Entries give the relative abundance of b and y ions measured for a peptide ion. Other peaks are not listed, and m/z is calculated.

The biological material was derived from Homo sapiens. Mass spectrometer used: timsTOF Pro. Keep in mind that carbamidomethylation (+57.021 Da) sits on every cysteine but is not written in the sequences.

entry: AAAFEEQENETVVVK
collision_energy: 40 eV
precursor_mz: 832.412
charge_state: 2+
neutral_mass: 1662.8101
peaks:
- {mass: 246.181, I: 35, ion: "y2"}
- {mass: 345.250, I: 38, ion: "y3"}
- {mass: 361.187, I: 20, ion: "b4"}
- {mass: 444.318, I: 24, ion: "y4"}
- {mass: 490.230, I: 33, ion: "b5"}
- {mass: 545.366, I: 26, ion: "y5"}
- {mass: 619.272, I: 30, ion: "b6"}
- {mass: 674.408, I: 27, ion: "y6"}
- {mass: 747.331, I: 43, ion: "b7"}
- {mass: 788.451, I: 71, ion: "y7"}
- {mass: 876.373, I: 12, ion: "b8"}
- {mass: 917.494, I: 44, ion: "y8"}
- {mass: 990.416, I: 41, ion: "b9"}
- {mass: 1045.552, I: 100, ion: "y9"}
- {mass: 1119.459, I: 13, ion: "b10"}
- {mass: 1174.595, I: 55, ion: "y10"}
- {mass: 1220.507, I: 24, ion: "b11"}
- {mass: 1303.638, I: 32, ion: "y11"}
- {mass: 1319.575, I: 19, ion: "b12"}
- {mass: 1418.643, I: 13, ion: "b13"}
- {mass: 1450.706, I: 25, ion: "y12"}
- {mass: 1521.743, I: 25, ion: "y13"}

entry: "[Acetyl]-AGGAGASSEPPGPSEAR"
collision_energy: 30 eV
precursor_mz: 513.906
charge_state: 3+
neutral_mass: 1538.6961
peaks:
- {mass: 356.156, I: 66, ion: "b5"}
- {mass: 470.230, I: 91, ion: "y9++"}
- {mass: 513.746, I: 100, ion: "y10++"}
- {mass: 557.262, I: 66, ion: "y11++"}
- {mass: 730.300, I: 54, ion: "b9"}
- {mass: 827.353, I: 90, ion: "b10"}
- {mass: 1026.485, I: 29, ion: "y10"}

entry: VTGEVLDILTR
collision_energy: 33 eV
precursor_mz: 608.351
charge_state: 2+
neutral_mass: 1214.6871
peaks:
- {mass: 276.167, I: 17, ion: "y2"}
- {mass: 387.187, I: 31, ion: "b4"}
- {mass: 389.251, I: 10, ion: "y3"}
- {mass: 486.256, I: 14, ion: "b5"}
- {mass: 502.335, I: 40, ion: "y4"}
- {mass: 599.340, I: 12, ion: "b6"}
- {mass: 617.362, I: 53, ion: "y5"}
- {mass: 730.446, I: 100, ion: "y6"}
- {mass: 829.514, I: 54, ion: "y7"}
- {mass: 940.535, I: 13, ion: "b9"}
- {mass: 958.557, I: 15, ion: "y8"}
- {mass: 1015.578, I: 35, ion: "y9"}
- {mass: 1116.626, I: 13, ion: "y10"}

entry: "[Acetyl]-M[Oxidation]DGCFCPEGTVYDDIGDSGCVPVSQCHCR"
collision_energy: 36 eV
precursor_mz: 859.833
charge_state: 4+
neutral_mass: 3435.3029
peaks:
- {mass: 335.150, I: 46, ion: "y2"}
- {mass: 522.229, I: 100, ion: "y8++"}
- {mass: 632.239, I: 69, ion: "y4"}
- {mass: 680.289, I: 53, ion: "y11++"}
- {mass: 781.319, I: 50, ion: "y13++"}
- {mass: 809.830, I: 68, ion: "y14++"}
- {mass: 847.330, I: 40, ion: "y6"}
- {mass: 866.372, I: 59, ion: "y15++"}
- {mass: 923.885, I: 61, ion: "y16++"}
- {mass: 946.398, I: 21, ion: "y7"}
- {mass: 981.399, I: 78, ion: "y17++"}
- {mass: 1043.451, I: 53, ion: "y8"}
- {mass: 1062.930, I: 54, ion: "y18++"}
- {mass: 1112.464, I: 69, ion: "y19++"}
- {mass: 1142.519, I: 36, ion: "y9"}
- {mass: 1162.988, I: 57, ion: "y20++"}
- {mass: 1191.499, I: 59, ion: "y21++"}
- {mass: 1256.020, I: 30, ion: "y22++"}
- {mass: 1304.547, I: 72, ion: "y23++"}

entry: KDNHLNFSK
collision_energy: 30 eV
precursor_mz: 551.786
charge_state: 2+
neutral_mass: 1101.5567
peaks:
- {mass: 381.213, I: 91, ion: "y3"}
- {mass: 495.231, I: 66, ion: "b4"}
- {mass: 495.256, I: 53, ion: "y4"}
- {mass: 608.315, I: 52, ion: "b5"}
- {mass: 608.340, I: 89, ion: "y5"}
- {mass: 722.358, I: 53, ion: "b6"}
- {mass: 745.399, I: 65, ion: "y6"}
- {mass: 869.426, I: 100, ion: "b7"}
- {mass: 956.458, I: 62, ion: "b8"}
- {mass: 974.469, I: 81, ion: "y8"}

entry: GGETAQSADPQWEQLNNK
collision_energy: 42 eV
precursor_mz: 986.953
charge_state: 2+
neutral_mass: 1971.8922
peaks:
- {mass: 375.199, I: 40, ion: "y3"}
- {mass: 416.178, I: 100, ion: "b5"}
- {mass: 488.283, I: 34, ion: "y4"}
- {mass: 544.236, I: 32, ion: "b6"}
- {mass: 616.341, I: 54, ion: "y5"}
- {mass: 631.268, I: 56, ion: "b7"}
- {mass: 745.384, I: 47, ion: "y6"}
- {mass: 817.332, I: 29, ion: "b9"}
- {mass: 914.385, I: 12, ion: "b10"}
- {mass: 931.463, I: 47, ion: "y7"}
- {mass: 1156.575, I: 26, ion: "y9"}
- {mass: 1228.523, I: 29, ion: "b12"}
- {mass: 1271.601, I: 52, ion: "y10"}
- {mass: 1342.639, I: 34, ion: "y11"}
- {mass: 1429.671, I: 32, ion: "y12"}
- {mass: 1557.729, I: 36, ion: "y13"}

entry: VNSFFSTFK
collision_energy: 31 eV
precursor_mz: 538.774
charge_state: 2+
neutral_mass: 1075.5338
peaks:
- {mass: 294.181, I: 90, ion: "y2"}
- {mass: 395.229, I: 47, ion: "y3"}
- {mass: 482.261, I: 88, ion: "y4"}
- {mass: 629.329, I: 58, ion: "y5"}
- {mass: 776.398, I: 64, ion: "y6"}
- {mass: 863.430, I: 100, ion: "y7"}
- {mass: 977.473, I: 59, ion: "y8"}

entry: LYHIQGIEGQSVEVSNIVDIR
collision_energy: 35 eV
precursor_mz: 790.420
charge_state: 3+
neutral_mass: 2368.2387
peaks:
- {mass: 288.203, I: 44, ion: "y2"}
- {mass: 403.230, I: 45, ion: "y3"}
- {mass: 414.214, I: 36, ion: "b3"}
- {mass: 458.267, I: 55, ion: "y8++"}
- {mass: 477.756, I: 43, ion: "b8++"}
- {mass: 502.298, I: 13, ion: "y4"}
- {mass: 506.267, I: 100, ion: "b9++"}
- {mass: 527.298, I: 67, ion: "b4"}
- {mass: 570.296, I: 37, ion: "b10++"}
- {mass: 572.322, I: 67, ion: "y10++"}
- {mass: 613.812, I: 63, ion: "b11++"}
- {mass: 615.382, I: 42, ion: "y5"}
- {mass: 655.356, I: 53, ion: "b5"}
- {mass: 663.346, I: 42, ion: "b12++"}
- {mass: 712.378, I: 31, ion: "b6"}
- {mass: 727.867, I: 40, ion: "b13++"}
- {mass: 729.425, I: 50, ion: "y6"}
- {mass: 816.457, I: 85, ion: "y7"}
- {mass: 820.918, I: 52, ion: "b15++"}
- {mass: 825.462, I: 58, ion: "b7"}
- {mass: 915.526, I: 89, ion: "y8"}
- {mass: 954.504, I: 64, ion: "b8"}
- {mass: 984.015, I: 27, ion: "b18++"}
- {mass: 1011.526, I: 37, ion: "b9"}
- {mass: 1041.529, I: 17, ion: "b19++"}
- {mass: 1044.568, I: 73, ion: "y9"}
- {mass: 1047.053, I: 32, ion: "y19++"}
- {mass: 1139.584, I: 14, ion: "b10"}
- {mass: 1143.637, I: 17, ion: "y10"}
- {mass: 1226.616, I: 31, ion: "b11"}
- {mass: 1230.669, I: 34, ion: "y11"}

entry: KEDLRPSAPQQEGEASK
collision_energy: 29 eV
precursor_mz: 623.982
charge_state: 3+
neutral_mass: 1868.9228
peaks:
- {mass: 620.289, I: 51, ion: "y6"}
- {mass: 642.357, I: 55, ion: "b5"}
- {mass: 748.347, I: 74, ion: "y7"}
- {mass: 818.900, I: 97, ion: "b15++"}
- {mass: 876.406, I: 100, ion: "y8"}
- {mass: 897.479, I: 29, ion: "b8"}
- {mass: 973.458, I: 56, ion: "y9"}
- {mass: 1131.528, I: 8, ion: "y11"}

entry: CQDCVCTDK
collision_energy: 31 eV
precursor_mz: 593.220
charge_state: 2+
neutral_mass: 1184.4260
peaks:
- {mass: 262.140, I: 76, ion: "y2"}
- {mass: 363.187, I: 64, ion: "y3"}
- {mass: 404.123, I: 74, ion: "b3"}
- {mass: 523.218, I: 62, ion: "y4"}
- {mass: 564.154, I: 81, ion: "b4"}
- {mass: 622.286, I: 66, ion: "y5"}
- {mass: 782.317, I: 100, ion: "y6"}
- {mass: 897.344, I: 52, ion: "y7"}

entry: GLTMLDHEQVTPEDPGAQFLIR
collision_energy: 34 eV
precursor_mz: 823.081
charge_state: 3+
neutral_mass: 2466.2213
peaks:
- {mass: 403.201, I: 18, ion: "b4"}
- {mass: 451.266, I: 96, ion: "y8++"}
- {mass: 508.780, I: 45, ion: "y9++"}
- {mass: 513.240, I: 96, ion: "b9++"}
- {mass: 548.355, I: 84, ion: "y4"}
- {mass: 562.774, I: 79, ion: "b10++"}
- {mass: 613.298, I: 100, ion: "b11++"}
- {mass: 621.828, I: 96, ion: "y11++"}
- {mass: 672.351, I: 74, ion: "y12++"}
- {mass: 676.414, I: 33, ion: "y5"}
- {mass: 747.451, I: 50, ion: "y6"}
- {mass: 768.371, I: 38, ion: "b7"}
- {mass: 804.473, I: 41, ion: "y7"}
- {mass: 897.413, I: 24, ion: "b8"}
- {mass: 901.525, I: 73, ion: "y8"}
- {mass: 1025.472, I: 64, ion: "b9"}
- {mass: 1033.021, I: 53, ion: "y18++"}
- {mass: 1124.541, I: 64, ion: "b10"}
- {mass: 1145.595, I: 39, ion: "y10"}
- {mass: 1149.065, I: 35, ion: "y20++"}
- {mass: 1225.588, I: 64, ion: "b11"}
- {mass: 1242.648, I: 29, ion: "y11"}

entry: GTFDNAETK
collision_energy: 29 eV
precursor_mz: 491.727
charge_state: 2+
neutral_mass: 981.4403
peaks:
- {mass: 377.203, I: 15, ion: "y3"}
- {mass: 421.172, I: 35, ion: "b4"}
- {mass: 448.240, I: 19, ion: "y4"}
- {mass: 562.283, I: 28, ion: "y5"}
- {mass: 677.310, I: 85, ion: "y6"}
- {mass: 824.378, I: 100, ion: "y7"}

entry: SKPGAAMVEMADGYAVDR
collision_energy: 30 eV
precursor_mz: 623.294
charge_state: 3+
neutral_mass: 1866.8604
peaks:
- {mass: 290.146, I: 50, ion: "y2"}
- {mass: 436.221, I: 47, ion: "b9++"}
- {mass: 441.246, I: 31, ion: "b5"}
- {mass: 460.251, I: 100, ion: "y4"}
- {mass: 512.283, I: 21, ion: "b6"}
- {mass: 613.280, I: 29, ion: "y11++"}
- {mass: 623.315, I: 45, ion: "y5"}
- {mass: 643.323, I: 65, ion: "b7"}
- {mass: 680.336, I: 37, ion: "y6"}
- {mass: 742.392, I: 34, ion: "b8"}
- {mass: 778.348, I: 23, ion: "y15++"}
- {mass: 795.363, I: 24, ion: "y7"}
- {mass: 826.874, I: 56, ion: "y16++"}
- {mass: 847.382, I: 31, ion: "b17++"}
- {mass: 866.400, I: 82, ion: "y8"}
- {mass: 871.434, I: 58, ion: "b9"}
- {mass: 997.441, I: 23, ion: "y9"}
- {mass: 1002.475, I: 38, ion: "b10"}
- {mass: 1073.512, I: 39, ion: "b11"}
- {mass: 1126.483, I: 20, ion: "y10"}
- {mass: 1188.539, I: 21, ion: "b12"}
- {mass: 1245.560, I: 31, ion: "b13"}

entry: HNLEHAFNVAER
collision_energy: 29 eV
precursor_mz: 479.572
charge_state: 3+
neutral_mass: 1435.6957
peaks:
- {mass: 252.109, I: 38, ion: "b2"}
- {mass: 316.151, I: 42, ion: "b5++"}
- {mass: 351.670, I: 48, ion: "b6++"}
- {mass: 365.193, I: 64, ion: "b3"}
- {mass: 375.199, I: 47, ion: "y3"}
- {mass: 474.267, I: 32, ion: "y4"}
- {mass: 482.225, I: 38, ion: "b8++"}
- {mass: 494.236, I: 82, ion: "b4"}
- {mass: 536.762, I: 33, ion: "y9++"}
- {mass: 588.310, I: 75, ion: "y5"}
- {mass: 593.304, I: 53, ion: "y10++"}
- {mass: 631.295, I: 32, ion: "b5"}
- {mass: 650.326, I: 44, ion: "y11++"}
- {mass: 702.332, I: 16, ion: "b6"}
- {mass: 735.378, I: 100, ion: "y6"}
- {mass: 806.416, I: 25, ion: "y7"}
- {mass: 943.474, I: 32, ion: "y8"}
- {mass: 963.443, I: 22, ion: "b8"}
- {mass: 1072.517, I: 21, ion: "y9"}